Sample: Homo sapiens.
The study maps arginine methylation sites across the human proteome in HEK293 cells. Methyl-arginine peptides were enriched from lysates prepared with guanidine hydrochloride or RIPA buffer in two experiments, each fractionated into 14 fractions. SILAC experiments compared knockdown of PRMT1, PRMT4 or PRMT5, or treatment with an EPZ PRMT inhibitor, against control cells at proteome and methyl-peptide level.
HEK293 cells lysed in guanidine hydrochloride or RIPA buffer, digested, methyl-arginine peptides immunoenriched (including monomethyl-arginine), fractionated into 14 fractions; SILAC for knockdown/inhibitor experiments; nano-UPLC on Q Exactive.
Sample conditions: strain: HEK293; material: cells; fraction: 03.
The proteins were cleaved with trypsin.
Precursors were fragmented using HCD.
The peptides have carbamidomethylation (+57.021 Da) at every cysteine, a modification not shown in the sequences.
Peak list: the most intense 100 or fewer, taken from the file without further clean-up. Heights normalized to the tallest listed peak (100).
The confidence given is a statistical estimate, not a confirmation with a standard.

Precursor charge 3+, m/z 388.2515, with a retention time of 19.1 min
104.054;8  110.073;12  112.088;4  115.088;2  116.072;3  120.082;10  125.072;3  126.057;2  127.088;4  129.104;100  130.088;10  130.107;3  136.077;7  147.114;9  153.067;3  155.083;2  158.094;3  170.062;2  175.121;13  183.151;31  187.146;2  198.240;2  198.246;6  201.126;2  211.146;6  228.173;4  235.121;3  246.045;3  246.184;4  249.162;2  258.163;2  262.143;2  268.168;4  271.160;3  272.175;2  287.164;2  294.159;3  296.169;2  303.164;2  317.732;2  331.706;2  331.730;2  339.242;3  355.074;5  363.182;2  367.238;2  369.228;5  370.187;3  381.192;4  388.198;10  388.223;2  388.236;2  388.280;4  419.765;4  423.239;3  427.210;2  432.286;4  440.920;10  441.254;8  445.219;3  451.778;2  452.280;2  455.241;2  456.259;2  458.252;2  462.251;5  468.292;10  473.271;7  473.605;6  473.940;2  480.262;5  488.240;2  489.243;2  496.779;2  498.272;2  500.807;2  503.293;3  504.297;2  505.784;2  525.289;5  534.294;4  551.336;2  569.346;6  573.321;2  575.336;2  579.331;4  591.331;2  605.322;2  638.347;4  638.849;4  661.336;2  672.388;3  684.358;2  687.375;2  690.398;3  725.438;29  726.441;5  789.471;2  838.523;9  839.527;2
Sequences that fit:
#1 VKPIGVHSVVK | 0.99
Modifications: none
Formula: C54H95N15O13
Error: +8.0 ppm
Cleavages seen: 7 of 10
Protein's organism: Homo sapiens
Fragment annotation: imm. H (110.073), y1-H2O (129.104), y1-NH3 (130.088), y1-H2O iso1 (130.107), y1 (147.114), b2-NH3 (211.146), b2 (228.173), y2 (246.184), PIG internal (268.168), GVH internal (294.159), KPI internal (339.242), PIGV internal (367.238), GVHS internal (381.192), y8++ (419.765), VHSV internal (423.239), y4 (432.286), y9++ (468.292), PIGVH internal (504.297), y5-H2O (551.336), y5 (569.346), PIGVHS internal (591.331), y7 (725.438), y7 iso1 (726.441), y8 (838.523), y8 iso1 (839.527)